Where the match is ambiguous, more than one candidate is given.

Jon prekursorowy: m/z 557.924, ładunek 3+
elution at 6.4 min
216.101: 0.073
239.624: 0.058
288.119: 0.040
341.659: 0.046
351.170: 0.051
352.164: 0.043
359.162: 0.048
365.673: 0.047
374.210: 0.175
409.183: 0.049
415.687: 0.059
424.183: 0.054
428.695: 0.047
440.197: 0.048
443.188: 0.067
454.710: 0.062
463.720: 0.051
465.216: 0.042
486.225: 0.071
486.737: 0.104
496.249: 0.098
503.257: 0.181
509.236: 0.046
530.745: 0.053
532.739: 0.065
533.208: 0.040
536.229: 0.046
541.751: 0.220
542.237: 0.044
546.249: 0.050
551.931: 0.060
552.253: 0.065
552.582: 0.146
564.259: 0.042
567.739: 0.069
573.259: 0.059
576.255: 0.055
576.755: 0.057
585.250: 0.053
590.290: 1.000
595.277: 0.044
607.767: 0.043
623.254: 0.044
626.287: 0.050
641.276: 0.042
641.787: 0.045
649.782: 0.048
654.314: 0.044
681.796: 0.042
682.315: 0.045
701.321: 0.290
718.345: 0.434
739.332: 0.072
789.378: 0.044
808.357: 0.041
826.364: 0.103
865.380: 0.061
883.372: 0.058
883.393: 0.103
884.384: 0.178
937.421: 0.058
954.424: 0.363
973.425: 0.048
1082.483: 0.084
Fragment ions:
y4+	374.210
y5+ +E	503.257
y6+ +S	590.290
y7+ +Q	718.345
y8+ +A	789.378
b5+	595.277
b6+ +S	682.315
b6++	341.659
b7+ +G	739.332
b8+ +S	826.364
b9+ +G	883.393
b10+ +A	954.424
b11+ +Q	1082.483
b11++	541.751
b13++ +SE	649.782
y5-NH3+	486.225
y6-NH3+	573.259
y7-NH3+	701.321
y7-NH3++	351.170
y11-NH3+	973.425
y12-NH3++	530.745
b8-H2O+	808.357
b9-H2O+	865.380
b11-H2O++	532.739
b12-H2O++	576.255
b12-NH3++	576.755
b13-NH3++	641.276
a6+	654.314
precursor-H2O+++	551.931
precursor-NH3+++	552.253
int SEA	288.119
First choice: EKEHASGSGAQSEAAGR
Assignment confidence: high, 99%
PTMs: none
Calculated mass: 1670.7608 Da
Share of listed intensity explained: 67%
Bonds covered: 9 of 16
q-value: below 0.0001
Protein match: Nuclear mitotic apparatus protein 1 (NUMA1, Q14980)
Location: 1098-1114
Organism: Homo sapiens
Residues whose order the peaks leave open: E1-A5, A14-R17

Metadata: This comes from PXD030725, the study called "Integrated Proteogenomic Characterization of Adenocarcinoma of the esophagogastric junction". The sample comes from Homo sapiens. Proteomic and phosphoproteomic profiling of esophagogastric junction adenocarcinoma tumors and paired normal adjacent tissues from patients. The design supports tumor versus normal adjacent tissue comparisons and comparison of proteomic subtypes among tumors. Conditions of this sample: material: esophagogastric junction tissue. The digesting enzyme was trypsin. Instrument = autoflex.